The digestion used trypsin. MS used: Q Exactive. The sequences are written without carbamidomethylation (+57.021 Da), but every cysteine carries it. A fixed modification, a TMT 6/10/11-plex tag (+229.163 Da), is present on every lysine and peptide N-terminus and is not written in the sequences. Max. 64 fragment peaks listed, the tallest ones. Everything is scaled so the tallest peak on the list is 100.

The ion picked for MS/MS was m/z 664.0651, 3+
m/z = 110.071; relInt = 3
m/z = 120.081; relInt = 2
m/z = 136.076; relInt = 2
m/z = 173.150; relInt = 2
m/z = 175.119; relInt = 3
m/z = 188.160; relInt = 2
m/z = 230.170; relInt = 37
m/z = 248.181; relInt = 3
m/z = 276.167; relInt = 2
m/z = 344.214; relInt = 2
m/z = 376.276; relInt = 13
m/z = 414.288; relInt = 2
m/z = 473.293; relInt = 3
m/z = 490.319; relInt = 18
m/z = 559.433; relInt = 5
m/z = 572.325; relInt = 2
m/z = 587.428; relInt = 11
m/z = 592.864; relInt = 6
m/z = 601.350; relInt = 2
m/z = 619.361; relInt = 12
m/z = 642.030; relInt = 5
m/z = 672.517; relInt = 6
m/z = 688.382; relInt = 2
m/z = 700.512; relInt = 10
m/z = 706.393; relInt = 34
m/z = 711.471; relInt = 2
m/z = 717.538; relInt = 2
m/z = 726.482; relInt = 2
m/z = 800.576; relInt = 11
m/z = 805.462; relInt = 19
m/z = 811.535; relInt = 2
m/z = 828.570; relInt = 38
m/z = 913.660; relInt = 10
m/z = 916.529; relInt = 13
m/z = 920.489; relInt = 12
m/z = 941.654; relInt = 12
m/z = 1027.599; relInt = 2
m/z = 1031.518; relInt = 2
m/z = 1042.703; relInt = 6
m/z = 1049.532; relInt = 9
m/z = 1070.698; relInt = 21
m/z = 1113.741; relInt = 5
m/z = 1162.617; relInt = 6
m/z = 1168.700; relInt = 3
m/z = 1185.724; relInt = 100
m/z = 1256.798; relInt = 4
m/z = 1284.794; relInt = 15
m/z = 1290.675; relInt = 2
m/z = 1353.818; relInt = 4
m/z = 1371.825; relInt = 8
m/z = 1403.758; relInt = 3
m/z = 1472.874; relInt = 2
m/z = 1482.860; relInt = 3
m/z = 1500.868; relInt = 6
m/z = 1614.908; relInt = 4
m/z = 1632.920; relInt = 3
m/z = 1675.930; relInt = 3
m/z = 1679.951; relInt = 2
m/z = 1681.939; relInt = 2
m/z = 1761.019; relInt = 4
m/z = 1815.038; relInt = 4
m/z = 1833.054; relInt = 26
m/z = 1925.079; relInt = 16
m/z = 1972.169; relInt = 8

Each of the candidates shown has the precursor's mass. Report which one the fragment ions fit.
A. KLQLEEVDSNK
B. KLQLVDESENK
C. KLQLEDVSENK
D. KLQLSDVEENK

Option C.

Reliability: 99%
Peak labels: 1185.724 (b6) | 828.570 (b3) | 230.170 (whole tag) | 706.393 (y4) | 1070.698 (b5) | 805.462 (y5) | 490.319 (y2) | 1284.794 (b7) | 376.276 (y1) | 941.654 (b4) | 920.489 (y6) | 619.361 (y3) | 587.428 (b1) | 800.576 (a3) | 700.512 (b2) | 913.660 (a4) | 1049.532 (y7) | 1371.825 (b8) | 1162.617 (y8) | 1042.703 (a5) | 1500.868 (b9) | 672.517 (a2) | 559.433 (a1) | 1614.908 (b10) | 1353.818 (b8-18) | 1256.798 (a7) | 1403.758 (y10) | 1168.700 (b6-17) | 1482.860 (b9-18) | 473.293 (y2-17) | 1290.675 (y9) | 688.382 (y4-18) | 601.350 (y3-18) | 1472.874 (a9) | 1031.518 (y7-18)